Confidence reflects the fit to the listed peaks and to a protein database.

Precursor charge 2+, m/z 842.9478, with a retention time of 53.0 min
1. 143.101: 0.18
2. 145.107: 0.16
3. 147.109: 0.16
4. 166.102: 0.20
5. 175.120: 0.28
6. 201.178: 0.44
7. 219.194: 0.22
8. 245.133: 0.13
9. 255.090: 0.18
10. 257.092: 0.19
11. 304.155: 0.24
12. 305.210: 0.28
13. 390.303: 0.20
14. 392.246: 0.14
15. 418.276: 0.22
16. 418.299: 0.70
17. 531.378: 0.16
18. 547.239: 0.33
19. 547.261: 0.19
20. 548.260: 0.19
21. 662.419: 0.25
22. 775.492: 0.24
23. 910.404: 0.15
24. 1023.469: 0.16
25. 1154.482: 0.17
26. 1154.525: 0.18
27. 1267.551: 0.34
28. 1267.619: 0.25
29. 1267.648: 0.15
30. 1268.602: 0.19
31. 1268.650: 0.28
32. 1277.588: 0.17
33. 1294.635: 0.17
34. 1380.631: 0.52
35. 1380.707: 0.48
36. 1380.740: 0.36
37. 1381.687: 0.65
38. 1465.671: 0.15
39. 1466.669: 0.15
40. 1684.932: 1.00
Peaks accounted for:
* 175.120 = y1 +R
* 547.239 = y5
* 910.404 = y8 +FTD
* 1023.469 = y9 +L
* 1154.525 = y10 +M
* 1267.619 = y11 +I
* 418.299 = b1 +(+304.21)-I
* 531.378 = b2 +I
* 662.419 = b3 +M
* 775.492 = b4 +L
* 390.303 = a1
* 305.210 = cleaved tag
Best candidate: (+304.21)-IIMLFTDGGEER - 99%
Modified residues: an iTRAQ 8-plex tag on the N-terminus
Chemical formula: C67[13C]7H121N18[15N]O23S
Error: +0.1 ppm
Bonds covered: 6 of 11
Source protein: VWFA domain-containing protein (CACNA2D1, A0ABI7YA92)

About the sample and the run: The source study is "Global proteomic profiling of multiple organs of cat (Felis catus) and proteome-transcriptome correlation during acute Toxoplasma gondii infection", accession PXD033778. The sample was obtained from Felis catus. Sample details: time: 7 days post-infection. The digestion used trypsin. Instrument = TripleTOF 5600.